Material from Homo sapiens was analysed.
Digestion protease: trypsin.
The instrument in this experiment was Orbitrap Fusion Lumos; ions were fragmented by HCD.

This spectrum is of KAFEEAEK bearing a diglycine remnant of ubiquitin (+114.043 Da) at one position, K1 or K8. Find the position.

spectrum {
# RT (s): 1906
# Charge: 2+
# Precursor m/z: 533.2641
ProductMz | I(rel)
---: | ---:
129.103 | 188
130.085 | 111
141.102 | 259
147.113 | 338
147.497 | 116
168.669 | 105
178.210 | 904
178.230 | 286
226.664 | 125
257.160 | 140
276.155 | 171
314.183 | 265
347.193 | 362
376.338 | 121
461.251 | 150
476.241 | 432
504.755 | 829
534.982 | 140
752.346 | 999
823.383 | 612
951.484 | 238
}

Judged by y3 at 347.193, y6 at 752.346 and y7 at 823.383, the fit is to K1 and not to K8. Site: K1. Peptide: K(gg)AFEEAEK.

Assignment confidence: very strong, 99%
Matched peaks: y1 at 147.113; y2 at 276.155; y3 at 347.193; y6 at 752.346; y7 at 823.383; b2 at 314.183; b3 at 461.251; y1-H2O at 129.103; y1-NH3 at 130.085